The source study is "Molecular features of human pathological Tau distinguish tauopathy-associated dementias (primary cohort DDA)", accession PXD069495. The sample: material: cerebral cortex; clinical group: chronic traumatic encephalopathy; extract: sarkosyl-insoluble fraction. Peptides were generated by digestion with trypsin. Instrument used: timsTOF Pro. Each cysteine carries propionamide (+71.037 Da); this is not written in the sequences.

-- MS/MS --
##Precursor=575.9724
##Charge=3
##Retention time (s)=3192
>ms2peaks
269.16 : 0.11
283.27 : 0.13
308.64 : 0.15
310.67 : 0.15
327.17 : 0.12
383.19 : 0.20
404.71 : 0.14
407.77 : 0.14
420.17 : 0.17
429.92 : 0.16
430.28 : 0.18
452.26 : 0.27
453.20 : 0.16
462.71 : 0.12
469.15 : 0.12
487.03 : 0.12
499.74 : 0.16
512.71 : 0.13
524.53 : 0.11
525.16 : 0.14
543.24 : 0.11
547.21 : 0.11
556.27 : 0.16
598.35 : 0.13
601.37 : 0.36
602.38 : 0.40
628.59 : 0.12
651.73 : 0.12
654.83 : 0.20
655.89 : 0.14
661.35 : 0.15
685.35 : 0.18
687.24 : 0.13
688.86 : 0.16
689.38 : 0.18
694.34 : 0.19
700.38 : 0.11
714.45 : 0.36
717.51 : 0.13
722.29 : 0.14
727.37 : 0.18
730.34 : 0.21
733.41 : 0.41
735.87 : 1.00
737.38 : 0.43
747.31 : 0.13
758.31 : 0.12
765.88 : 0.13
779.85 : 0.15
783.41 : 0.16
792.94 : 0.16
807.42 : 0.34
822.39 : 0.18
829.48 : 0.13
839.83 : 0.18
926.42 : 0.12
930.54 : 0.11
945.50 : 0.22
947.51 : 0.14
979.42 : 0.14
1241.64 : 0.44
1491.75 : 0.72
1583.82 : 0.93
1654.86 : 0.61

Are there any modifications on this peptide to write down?
No reportable modification.

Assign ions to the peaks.
y13^2+ (735.87), y14 (1583.82), y15 (1654.86), y11 (1241.64), y6 (601.37), y7 (714.45), y12^2+ (685.35), y14-18^2+ (783.41), y8 (829.48)

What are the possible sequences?
AAITQHCTDLGNLLGK, 0.99

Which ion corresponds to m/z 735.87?
The peak at m/z 735.87 belongs to y13^2+, i.e. the last 13 residues (TQHCTDLGNLLGK), charge 2+.

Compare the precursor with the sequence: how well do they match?
Calculation gives m/z 575.9699, hence an error of +4.3 ppm.

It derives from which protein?
Phospholipid-transporting ATPase IB (ATP8A2, Q9NTI2), residues 741 to 756.